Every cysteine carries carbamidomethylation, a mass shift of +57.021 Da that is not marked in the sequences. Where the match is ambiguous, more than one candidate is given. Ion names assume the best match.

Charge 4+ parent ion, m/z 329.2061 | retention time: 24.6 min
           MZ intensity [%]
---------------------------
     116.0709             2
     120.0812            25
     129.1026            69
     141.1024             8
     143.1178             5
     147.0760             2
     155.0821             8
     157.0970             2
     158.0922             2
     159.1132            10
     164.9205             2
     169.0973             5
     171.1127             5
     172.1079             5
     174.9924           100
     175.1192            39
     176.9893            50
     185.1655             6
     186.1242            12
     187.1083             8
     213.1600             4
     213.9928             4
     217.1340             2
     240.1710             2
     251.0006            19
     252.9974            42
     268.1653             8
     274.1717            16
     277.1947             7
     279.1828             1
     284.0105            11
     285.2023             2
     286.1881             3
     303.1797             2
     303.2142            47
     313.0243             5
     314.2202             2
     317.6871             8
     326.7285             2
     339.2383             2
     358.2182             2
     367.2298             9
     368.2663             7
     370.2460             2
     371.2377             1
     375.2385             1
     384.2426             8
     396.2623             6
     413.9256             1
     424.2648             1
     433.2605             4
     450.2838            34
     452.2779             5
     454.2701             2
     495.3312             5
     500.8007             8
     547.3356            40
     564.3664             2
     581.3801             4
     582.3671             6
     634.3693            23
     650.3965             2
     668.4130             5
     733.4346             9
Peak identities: 120.0812: immonium F; 143.1178: internal GI-CO; 155.0821: internal PG; 158.0922: y1-NH3; 159.1132: internal VS-CO; 169.0973: b2-NH3; 171.1127: internal GI; 175.1192: y1; 185.1655: internal IV-CO; 186.1242: b2; 187.1083: internal VS; 213.1600: internal IV; 217.1340: y3-NH3++; 268.1653: internal PGI; 274.1717: y4++; 285.2023: y2-H2O; 286.1881: y2-NH3; 303.2142: y2; 314.2202: b3; 317.6871: y5++; 358.2182: y6-H2O++; 375.2385: b8-H2O++; 384.2426: b8++; 396.2623: internal KPGI; 433.2605: y3-NH3; 450.2838: y3; 452.2779: y8++; 454.2701: internal PGIVS; 500.8007: y9++; 547.3356: y4; 581.3801: b6; 634.3693: y5; 733.4346: y6
Putative IDs: {"GKKPGIVSPFKR": "99%"}
PTMs: none; Molecular formula: C61H104N18O14; Matched intensity: 49%; Observed mass: 1312.795 Da; Order not fixed by the main ion series: G1-K2, G5-I6

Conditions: Species: Homo sapiens. Digest: trypsin. Fragmentation technique: HCD.